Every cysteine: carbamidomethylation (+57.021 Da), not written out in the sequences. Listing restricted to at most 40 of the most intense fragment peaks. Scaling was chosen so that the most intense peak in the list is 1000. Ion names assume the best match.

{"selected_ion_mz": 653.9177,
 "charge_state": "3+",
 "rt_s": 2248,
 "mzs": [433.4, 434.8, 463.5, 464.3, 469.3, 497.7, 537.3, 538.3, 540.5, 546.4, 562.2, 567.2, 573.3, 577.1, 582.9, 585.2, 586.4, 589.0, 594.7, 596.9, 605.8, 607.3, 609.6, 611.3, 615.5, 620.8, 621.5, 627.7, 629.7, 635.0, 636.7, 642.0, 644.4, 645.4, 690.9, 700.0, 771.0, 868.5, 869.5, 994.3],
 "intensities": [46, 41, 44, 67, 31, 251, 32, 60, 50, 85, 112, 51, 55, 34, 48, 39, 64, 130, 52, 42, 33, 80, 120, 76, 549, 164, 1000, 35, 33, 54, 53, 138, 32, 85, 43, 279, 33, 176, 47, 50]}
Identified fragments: y4 537.3 | y7 868.5 | y11^2 700.0 | b5 562.2 | b5-H3PO4 464.3 | b9-H3PO4 994.3 | b9-H3PO4^2 497.7 | b14-H3PO4^2 771.0 | b10-H3PO4^2 or b9^2 546.4 | prec-H3PO4^3 621.5 | y7 M+1 869.5
Ranking:
1. GADHT(+79.97)PEHS(+79.97)PSFTNFR (prob. 90%)
Mass error: -1.9 ppm | Intensity explained: 48% | Source protein: Bromodomain adjacent to zinc finger domain protein 1A (Baz1a, O88379) | Taxon: Mus musculus | Observed mass: 1958.731 Da | Residues the ladder does not order: G1-T5, P6-S9, P10-F12, T13-R16

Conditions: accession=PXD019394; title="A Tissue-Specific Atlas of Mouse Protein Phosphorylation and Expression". The sample under study is from Mus musculus. The sample: run type: fraction series; material: testis; extract: phosphopeptides, SCX-IMAC enrichment; fraction: 10. enzyme=trypsin. Peptides were fragmented with CID and the spectra were recorded on LTQ Orbitrap. Fragment tolerance: 0.5 m/z.